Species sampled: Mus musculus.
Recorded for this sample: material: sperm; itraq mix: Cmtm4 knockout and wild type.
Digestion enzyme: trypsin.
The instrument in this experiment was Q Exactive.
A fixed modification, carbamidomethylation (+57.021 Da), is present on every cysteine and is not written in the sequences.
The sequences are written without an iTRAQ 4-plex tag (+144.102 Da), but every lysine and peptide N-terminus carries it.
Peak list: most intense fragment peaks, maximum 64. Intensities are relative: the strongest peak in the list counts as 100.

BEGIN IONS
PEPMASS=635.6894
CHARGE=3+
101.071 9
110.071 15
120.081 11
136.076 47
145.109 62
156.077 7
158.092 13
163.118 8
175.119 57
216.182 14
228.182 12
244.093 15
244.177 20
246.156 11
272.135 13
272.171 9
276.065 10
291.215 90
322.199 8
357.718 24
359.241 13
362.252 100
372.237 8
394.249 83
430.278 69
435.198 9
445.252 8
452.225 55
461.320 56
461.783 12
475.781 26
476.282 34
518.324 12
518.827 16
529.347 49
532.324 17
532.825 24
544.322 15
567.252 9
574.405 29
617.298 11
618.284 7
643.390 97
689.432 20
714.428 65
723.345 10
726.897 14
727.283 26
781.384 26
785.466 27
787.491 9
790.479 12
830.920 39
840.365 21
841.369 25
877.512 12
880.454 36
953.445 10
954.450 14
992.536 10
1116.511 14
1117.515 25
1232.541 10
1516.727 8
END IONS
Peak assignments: 101.071: immonium Q, 145.109: intact tag, 246.156: b1, 291.215: y1, 359.241: b2, 362.252: y2, 430.278: b3, 461.320: y3, 529.347: b4, 574.405: y4, 643.390: b5, 689.432: y5, 714.428: b6, 785.466: b7, 790.479: y6, 877.512: y7, 992.536: y8
Leading candidate: TLAVNAAQDSTDLVAK
ID confidence: 99%
Could also be: none
Modifications: only the fixed ones; Molecular formula: C76[13C]6H141N21[15N]2O28; Bond coverage: 15 of 15; Protein match: T-complex protein 1 subunit alpha (Tcp1, P11983); Residues the ladder does not order: none